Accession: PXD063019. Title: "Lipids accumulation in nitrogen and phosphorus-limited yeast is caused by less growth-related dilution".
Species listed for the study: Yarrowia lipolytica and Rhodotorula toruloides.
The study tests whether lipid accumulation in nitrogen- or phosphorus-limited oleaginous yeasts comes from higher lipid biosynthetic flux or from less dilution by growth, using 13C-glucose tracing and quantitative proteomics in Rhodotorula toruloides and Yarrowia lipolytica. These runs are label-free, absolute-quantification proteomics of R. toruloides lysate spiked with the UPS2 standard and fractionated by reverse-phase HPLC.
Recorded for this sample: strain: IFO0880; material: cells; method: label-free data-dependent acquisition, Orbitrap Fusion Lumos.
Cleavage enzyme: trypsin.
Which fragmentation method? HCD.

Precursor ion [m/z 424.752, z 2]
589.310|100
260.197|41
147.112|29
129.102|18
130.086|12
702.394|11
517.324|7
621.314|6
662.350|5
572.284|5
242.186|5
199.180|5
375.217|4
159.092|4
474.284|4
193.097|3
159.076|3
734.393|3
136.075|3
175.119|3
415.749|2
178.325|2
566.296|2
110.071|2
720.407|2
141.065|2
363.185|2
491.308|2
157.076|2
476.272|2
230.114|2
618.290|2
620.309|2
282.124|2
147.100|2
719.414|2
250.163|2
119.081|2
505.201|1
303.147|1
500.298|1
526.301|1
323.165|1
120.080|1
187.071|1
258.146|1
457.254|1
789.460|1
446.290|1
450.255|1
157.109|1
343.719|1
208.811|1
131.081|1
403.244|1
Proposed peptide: RAFVDLK (very likely, 90%)
Modifications: none
Formula: C39H65N11O10
Explained intensity: 72%
Cleavages seen: 4 of 6
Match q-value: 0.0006
Fragment annotation:
- 589.310: b5+
- 260.197: y2+
- 147.112: y1+
- 129.102: y1-H2O+
- 130.086: y1-NH3+
- 702.394: b6+
- 572.284: b5-NH3+
- 242.186: y2-H2O+
- 375.217: b3+
- 474.284: b4+
- 415.749: precursor-H2O++
- 120.080: Imm-F
- 457.254: b4-NH3+
- 446.290: a4+